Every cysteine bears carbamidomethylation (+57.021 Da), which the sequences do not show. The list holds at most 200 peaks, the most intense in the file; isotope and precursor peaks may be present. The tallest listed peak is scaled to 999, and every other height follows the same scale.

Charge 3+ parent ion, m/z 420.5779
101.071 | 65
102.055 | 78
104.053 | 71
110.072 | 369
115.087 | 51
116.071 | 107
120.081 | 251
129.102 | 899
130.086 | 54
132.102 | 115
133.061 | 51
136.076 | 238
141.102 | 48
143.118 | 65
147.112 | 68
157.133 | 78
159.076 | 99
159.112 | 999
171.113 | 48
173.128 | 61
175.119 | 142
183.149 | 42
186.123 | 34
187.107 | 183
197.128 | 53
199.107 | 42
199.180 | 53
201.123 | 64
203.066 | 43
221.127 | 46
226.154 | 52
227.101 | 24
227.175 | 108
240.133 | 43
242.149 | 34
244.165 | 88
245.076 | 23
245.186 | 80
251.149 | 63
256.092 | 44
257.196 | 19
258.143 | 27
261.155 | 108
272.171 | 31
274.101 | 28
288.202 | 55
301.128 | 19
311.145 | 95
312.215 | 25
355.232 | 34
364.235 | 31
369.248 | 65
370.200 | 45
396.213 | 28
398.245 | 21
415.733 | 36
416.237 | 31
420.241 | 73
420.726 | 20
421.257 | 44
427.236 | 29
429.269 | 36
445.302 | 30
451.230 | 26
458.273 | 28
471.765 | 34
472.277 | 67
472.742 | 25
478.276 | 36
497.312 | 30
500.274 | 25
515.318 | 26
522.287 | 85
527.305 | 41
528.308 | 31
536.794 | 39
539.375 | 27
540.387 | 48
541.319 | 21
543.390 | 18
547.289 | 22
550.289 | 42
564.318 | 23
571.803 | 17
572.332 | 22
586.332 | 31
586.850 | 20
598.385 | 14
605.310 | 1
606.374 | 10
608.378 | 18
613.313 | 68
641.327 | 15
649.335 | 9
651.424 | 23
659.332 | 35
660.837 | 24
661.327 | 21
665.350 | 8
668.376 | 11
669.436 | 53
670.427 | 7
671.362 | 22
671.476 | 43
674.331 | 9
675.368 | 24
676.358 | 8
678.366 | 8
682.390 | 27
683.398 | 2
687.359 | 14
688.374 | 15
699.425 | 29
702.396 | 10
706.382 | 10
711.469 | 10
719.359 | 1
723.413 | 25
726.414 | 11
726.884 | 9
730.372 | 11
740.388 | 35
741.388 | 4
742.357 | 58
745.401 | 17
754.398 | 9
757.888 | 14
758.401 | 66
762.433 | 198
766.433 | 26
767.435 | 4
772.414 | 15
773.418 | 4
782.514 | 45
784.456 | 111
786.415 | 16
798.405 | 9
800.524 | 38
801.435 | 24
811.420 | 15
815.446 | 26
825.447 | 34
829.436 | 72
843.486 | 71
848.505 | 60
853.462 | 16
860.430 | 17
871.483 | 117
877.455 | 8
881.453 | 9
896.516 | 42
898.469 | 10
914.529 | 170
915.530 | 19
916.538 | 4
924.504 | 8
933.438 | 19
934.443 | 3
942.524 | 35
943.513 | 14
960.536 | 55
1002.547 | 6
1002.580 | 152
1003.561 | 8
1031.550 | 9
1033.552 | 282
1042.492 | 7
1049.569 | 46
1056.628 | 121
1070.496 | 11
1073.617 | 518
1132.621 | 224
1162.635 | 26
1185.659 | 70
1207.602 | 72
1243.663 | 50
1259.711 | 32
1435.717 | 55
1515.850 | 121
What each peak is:
y1 132.102
y2 245.186
y5 543.390
y6 671.476
y7 800.524
y8++ 458.273
y9 1002.580
y10 1073.617
y11++ 586.850
b2 187.107
b3 258.143
y2-H2O 227.175
y7-H2O 782.514
b3-H2O 240.133
a2 159.112
prec 1259.711
int(ASD-H2O) 256.092
int(ASD) 274.101
imm E 102.055
Match: SVASDEKKVALL
Chance of being right: 99%
Other contenders: none close
Mods: none
Chemical formula: C55H98N14O19
Calculated monoisotopic mass: 1258.7133 Da
Mass error: -1.1 ppm
Backbone bonds with an ion: 9 of 11
Source protein: Synemin (Synm, Q70IV5)
Position in protein: 1534-1545
Organism: Mus musculus
Neutral mass: 1258.712 Da
Order taken from the database: K8-A10

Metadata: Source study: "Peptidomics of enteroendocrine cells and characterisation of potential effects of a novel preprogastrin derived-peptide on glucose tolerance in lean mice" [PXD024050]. Organism of origin: Mus musculus. Keep in mind that nobody digested this sample with a protease before measuring it. Data acquired on Q Exactive.